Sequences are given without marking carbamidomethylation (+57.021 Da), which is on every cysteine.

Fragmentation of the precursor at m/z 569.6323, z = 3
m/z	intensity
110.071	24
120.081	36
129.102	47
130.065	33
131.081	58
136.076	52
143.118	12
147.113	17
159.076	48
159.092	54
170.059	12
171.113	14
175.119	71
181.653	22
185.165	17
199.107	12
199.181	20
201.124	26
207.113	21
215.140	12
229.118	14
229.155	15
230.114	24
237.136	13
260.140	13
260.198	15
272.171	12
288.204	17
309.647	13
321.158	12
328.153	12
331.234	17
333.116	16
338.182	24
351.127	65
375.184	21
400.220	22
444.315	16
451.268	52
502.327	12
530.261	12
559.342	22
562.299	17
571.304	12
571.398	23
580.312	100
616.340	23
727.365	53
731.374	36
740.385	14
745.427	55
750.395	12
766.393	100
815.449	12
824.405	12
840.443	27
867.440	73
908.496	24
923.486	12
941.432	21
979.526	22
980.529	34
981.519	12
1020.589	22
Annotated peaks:
175.12	y1 +R
338.18	y2 +Y
451.27	y3 +I
580.31	y4 +E
766.39	y5 +W
867.44	y6 +T
980.53	y7 +L
400.22	b4
727.37	b7 +PTE
840.44	b8 +L
321.16	y2-17
562.30	y4-18
375.18	y5-17^2+
923.49	b9-18
171.11	int. PT-28
199.11	int. PT
215.14	int. LT
328.15	int. PTE
530.26	int. ELTW
136.08	Y immonium
159.09	W immonium
First choice: VKGDPTELTWEIYR
Reliability: secure, 99%
Alternatives: none
Modifications: none
Elemental formula: C78H119N19O24
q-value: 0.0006
Protein: Phosphomethylpyrimidine synthase (thiC, P9WG79)
Species: Mycobacterium tuberculosis
Observed mass: 1705.875 Da

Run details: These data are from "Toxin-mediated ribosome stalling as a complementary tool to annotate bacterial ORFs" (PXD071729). The origin of the sample is Mycobacterium tuberculosis H37Rv. The sample was digested using trypsin. Source instrument: Orbitrap Eclipse.